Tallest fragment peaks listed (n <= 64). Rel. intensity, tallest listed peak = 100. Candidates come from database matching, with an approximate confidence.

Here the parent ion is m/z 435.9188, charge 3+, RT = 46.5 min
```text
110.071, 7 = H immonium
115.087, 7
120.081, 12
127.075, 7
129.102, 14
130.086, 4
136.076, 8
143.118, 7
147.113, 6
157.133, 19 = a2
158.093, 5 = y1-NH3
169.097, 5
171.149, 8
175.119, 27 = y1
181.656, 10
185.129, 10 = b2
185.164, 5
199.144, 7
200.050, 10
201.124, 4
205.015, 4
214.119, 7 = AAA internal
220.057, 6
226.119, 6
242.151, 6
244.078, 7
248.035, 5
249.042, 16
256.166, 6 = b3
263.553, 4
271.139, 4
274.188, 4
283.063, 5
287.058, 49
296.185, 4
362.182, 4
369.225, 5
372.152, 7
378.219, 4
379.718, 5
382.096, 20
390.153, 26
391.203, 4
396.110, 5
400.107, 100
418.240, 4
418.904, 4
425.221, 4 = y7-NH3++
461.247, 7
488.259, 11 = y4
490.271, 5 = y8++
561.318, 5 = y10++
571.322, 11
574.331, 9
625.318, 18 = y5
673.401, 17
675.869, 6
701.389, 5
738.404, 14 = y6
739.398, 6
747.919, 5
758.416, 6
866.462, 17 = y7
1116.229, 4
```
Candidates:
#1 IAAAIQLHNQAR | almost certain
Modifications: none
Molecular formula: C56H96N20O16
Calculated monoisotopic mass: 1304.7313 Da
Precursor mass error: +2.5 ppm
Matched intensity: 24%
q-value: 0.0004
Taxon: Mycobacterium tuberculosis
Neutral mass: 1304.735 Da
Order not fixed by the main ion series: I1-A2, N9-A11

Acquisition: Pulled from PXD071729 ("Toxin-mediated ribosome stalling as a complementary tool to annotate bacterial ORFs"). The sample analysed here came from Mycobacterium tuberculosis H37Rv. Proteins were digested with trypsin. Recorded on Orbitrap Eclipse.